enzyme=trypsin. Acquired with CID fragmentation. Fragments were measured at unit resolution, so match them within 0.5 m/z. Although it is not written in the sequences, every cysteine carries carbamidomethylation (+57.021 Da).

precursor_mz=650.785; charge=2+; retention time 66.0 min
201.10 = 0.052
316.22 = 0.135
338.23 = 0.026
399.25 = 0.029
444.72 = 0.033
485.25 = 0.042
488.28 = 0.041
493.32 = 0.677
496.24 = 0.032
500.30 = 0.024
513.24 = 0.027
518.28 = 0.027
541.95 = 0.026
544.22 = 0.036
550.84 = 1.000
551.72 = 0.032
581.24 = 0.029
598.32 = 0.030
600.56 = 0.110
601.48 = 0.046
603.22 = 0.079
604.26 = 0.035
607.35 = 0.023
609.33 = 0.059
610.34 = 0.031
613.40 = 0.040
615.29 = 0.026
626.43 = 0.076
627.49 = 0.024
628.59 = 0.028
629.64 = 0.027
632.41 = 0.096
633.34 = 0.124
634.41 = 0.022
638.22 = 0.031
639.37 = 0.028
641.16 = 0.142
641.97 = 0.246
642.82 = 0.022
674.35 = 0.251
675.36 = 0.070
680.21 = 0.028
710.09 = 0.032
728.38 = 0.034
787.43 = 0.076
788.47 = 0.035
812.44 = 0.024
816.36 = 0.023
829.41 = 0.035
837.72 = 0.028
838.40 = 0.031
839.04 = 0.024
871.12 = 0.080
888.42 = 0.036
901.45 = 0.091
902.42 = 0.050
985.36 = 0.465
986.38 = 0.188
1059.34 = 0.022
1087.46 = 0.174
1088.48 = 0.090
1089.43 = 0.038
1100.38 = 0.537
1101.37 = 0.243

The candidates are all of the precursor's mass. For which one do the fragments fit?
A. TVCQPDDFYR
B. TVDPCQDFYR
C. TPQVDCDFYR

TVDPCQDFYR (B).

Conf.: 99%
Peaks accounted for: b(2) at 201.10, b(3) at 316.22, y(2) at 338.23, y(6) 2+ at 444.72, y(3) at 485.25, y(7) 2+ at 493.32, y(8) 2+ at 550.84, y(9) 2+ at 600.56, precursor-H2O 2+ at 641.97, y(5) at 728.38, b(7) at 816.36, y(6) at 888.42, y(7) at 985.36, y(7) isotope at 986.38, y(8) at 1100.38, y(8) isotope at 1101.37